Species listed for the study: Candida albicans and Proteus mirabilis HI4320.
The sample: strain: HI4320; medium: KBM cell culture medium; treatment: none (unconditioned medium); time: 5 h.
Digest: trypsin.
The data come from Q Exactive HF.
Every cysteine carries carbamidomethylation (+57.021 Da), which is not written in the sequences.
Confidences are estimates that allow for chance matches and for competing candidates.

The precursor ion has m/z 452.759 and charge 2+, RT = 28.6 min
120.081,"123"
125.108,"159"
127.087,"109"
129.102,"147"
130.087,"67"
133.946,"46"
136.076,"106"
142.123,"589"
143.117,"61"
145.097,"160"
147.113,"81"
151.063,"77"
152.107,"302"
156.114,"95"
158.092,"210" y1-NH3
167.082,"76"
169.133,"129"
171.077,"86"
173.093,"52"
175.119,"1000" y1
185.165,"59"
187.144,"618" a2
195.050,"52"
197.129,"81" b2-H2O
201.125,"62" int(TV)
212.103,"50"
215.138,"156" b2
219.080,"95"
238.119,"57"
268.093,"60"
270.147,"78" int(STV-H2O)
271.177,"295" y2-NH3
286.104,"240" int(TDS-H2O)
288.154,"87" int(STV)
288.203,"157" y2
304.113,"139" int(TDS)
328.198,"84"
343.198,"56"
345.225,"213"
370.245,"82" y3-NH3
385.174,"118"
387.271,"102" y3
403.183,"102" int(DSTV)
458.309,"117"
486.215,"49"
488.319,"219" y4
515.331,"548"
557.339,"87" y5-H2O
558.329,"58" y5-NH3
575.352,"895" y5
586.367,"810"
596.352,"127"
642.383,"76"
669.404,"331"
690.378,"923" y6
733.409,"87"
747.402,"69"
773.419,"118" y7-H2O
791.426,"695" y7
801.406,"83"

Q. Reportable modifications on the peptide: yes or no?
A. No reportable modification.

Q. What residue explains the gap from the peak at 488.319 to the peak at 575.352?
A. The gap comes to 87.033. The residue that fits is serine (S), residue mass 87.032.

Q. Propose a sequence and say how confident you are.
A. LTDSTVLR (prob. 0.99)

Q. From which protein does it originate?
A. Adenylosuccinate lyase (purB, B4EVG0, Proteus mirabilis), residues 337 to 344.

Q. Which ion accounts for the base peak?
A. That peak, m/z 175.119, is y1: the last residue (R), charge 1+.

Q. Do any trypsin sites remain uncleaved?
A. Zero missed sites.